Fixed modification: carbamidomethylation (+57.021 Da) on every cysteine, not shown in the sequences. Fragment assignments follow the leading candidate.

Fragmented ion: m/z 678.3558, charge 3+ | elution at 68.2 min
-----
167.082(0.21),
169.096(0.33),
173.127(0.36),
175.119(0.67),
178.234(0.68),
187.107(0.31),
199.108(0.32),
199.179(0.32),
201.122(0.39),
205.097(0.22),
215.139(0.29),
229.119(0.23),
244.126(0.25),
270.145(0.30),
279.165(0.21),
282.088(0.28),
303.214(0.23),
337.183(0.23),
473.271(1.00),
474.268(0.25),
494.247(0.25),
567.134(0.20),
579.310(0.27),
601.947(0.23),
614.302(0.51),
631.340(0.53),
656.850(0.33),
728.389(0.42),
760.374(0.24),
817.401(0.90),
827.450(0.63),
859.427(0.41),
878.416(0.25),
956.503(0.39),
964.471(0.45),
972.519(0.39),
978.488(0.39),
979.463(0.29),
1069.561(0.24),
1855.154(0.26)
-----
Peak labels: 473.271: y5, 631.340: y7 +SA, 760.374: y8 +E, 817.401: y9 +G, 964.471: y10 +F, 728.389: b6, 827.450: b7 +V, 215.139: a2
Putative peptide: LEKEIDVLEFGESAPAASK
Confidence in the match: good, 90%
Calculated mass: 2032.0365 Da; Precursor error: +4.5 ppm; Matched intensity: 30%; Bonds covered: 7 of 18; Order not shown by the fragments: L1-D6, L8-E9, S13-A14, P15-K19

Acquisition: Sample origin: Mus musculus. Conditions of this sample: strain: C57; material: sensorimotor cortex homogenate; treatment: alpha-synuclein preformed fibrils; time: 3 months post-injection; extract: phosphopeptide enrichment (PolyMAC). Cleaved with trypsin. Acquisition: HCD on Orbitrap Fusion Lumos.